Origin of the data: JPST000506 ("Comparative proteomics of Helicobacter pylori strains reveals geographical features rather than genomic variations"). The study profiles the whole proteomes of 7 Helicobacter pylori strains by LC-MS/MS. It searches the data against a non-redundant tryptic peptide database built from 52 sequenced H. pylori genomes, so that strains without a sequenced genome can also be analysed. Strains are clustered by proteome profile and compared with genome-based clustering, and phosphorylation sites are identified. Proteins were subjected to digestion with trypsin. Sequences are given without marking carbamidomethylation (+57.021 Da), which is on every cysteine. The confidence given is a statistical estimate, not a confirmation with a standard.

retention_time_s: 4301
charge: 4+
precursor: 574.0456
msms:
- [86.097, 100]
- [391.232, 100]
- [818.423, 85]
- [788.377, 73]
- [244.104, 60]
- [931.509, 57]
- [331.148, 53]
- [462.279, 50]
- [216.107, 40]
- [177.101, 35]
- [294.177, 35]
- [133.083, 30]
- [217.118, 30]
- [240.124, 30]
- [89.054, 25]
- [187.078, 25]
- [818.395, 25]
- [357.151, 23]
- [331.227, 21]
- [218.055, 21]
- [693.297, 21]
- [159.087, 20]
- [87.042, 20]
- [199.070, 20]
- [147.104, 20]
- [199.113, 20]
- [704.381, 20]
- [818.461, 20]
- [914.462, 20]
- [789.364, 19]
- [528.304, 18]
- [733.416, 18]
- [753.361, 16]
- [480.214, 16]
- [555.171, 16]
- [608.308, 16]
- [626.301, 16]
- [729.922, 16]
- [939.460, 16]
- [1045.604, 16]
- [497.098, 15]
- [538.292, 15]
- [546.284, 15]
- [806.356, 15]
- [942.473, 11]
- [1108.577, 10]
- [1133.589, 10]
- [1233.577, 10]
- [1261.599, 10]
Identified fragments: 294.177: y2 +FK, 391.232: y3 +P, 462.279: y4 +A, 704.381: y6 +NQ, 818.423: y7 +N, 931.509: y8 +L, 1261.599: y11 +GCI, 244.104: b2 +GW, 693.297: b6, 806.356: b7 +L, 914.462: y8-NH3, 788.377: b7-H2O, 789.364: b7-NH3, 216.107: a2, 218.055: internal-GC, 357.151: internal-NNQ, 86.097: imm. L/I
Call: GWFQSSLLIGCILNNQAPFK (tentative) / GWFQSSLLLGCILNNQAPFK (tentative)
The I/L forms fit the peaks equally well.
Precursor neutral mass: 2292.153 Da